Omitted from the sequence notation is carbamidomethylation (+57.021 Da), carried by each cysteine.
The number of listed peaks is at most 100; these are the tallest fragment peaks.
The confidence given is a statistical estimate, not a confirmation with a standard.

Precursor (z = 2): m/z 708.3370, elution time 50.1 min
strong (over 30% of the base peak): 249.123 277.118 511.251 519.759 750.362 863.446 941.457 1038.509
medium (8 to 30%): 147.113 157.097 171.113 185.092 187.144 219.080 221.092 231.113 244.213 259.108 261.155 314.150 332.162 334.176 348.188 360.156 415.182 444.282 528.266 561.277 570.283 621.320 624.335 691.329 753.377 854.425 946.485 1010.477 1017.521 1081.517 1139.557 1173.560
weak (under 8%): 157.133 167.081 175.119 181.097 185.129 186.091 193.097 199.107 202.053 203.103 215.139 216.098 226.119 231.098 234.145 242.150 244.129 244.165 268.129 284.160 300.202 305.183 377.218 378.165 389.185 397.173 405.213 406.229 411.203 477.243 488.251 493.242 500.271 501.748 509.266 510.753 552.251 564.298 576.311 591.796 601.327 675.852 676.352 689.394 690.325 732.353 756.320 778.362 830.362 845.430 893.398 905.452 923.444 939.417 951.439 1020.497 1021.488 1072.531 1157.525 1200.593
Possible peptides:
  EFTPSTEIYSNK | 99%
Molecular formula: C63H94N14O23
Calculated monoisotopic mass: 1414.6616 Da
Precursor error: -1.5 ppm
Cleavages seen: 10 of 11
Protein's organism: Entamoeba histolytica
Measured neutral mass: 1414.659 Da
Fragment annotation: {"147.11": "y1", "157.10": "int(PS-CO)", "167.08": "int(PS-H2O)", "171.11": "int(TP-CO)", "181.10": "int(TP-H2O)", "185.09": "int(PS)", "199.11": "int(TP)", "203.10": "int(TE-CO)", "231.10": "int(TE)", "244.13": "y2-NH3", "249.12": "a2", "259.11": "b2-H2O", "261.16": "y2", "277.12": "b2", "348.19": "y3", "360.16": "b3-H2O", "378.17": "b3", "415.18": "int(PSTE)", "493.24": "y4-H2O", "510.75": "y9-H2O(2+)", "511.25": "y4", "519.76": "y9(2+)", "528.27": "int(PSTEI)", "561.28": "y10-H2O(2+)", "570.28": "y10(2+)", "624.34": "y5", "691.33": "int(PSTEIY)", "753.38": "y6", "854.43": "y7", "923.44": "y8-H2O", "941.46": "y8", "1020.50": "y9-H2O", "1021.49": "y9-NH3", "1038.51": "y9", "1139.56": "y10"}

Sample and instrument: This sample is of Entamoeba histolytica HM-1:IMSS origin. Experimental condition: strain: HM-1:IMSS; material: trophozoites; genotype: HA-EhRacM overexpression; treatment: DSP crosslinking; medium: BIS medium; extract: anti-HA co-immunoprecipitation eluate. Proteins were cut into peptides with trypsin. Acquisition was done on Orbitrap Fusion Lumos.